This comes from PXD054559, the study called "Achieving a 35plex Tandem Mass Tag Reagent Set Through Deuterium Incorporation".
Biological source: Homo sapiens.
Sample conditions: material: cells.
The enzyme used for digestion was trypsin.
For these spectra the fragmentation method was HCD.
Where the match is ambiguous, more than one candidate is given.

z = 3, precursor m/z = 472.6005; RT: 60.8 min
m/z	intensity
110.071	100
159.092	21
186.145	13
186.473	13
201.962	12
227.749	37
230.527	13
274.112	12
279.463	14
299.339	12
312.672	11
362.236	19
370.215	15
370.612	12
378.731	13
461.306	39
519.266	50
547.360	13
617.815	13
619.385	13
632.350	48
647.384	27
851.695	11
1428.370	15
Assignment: [TMTpro]-GVWHLGWTR
Estimated confidence: 99%
PTMs: a TMTpro tag on the N-terminus; Theoretical neutral mass: 1414.7794 Da; Precursor mass error: +0.2 ppm; Cleavages seen: 5 of 8; From protein: Interferon-induced helicase C domain-containing protein 1 (IFIH1, Q9BYX4); Protein positions: 69-77; Organism: Homo sapiens; Neutral mass: 1414.780 Da; Residues the ladder does not order: G6-R9
Labelled peaks: 519.266 y4 | 632.350 y5 | 362.236 b1 | 461.306 b2 | 647.384 b3 | 619.385 a3 | 110.071 imm(H) | 159.092 imm(W)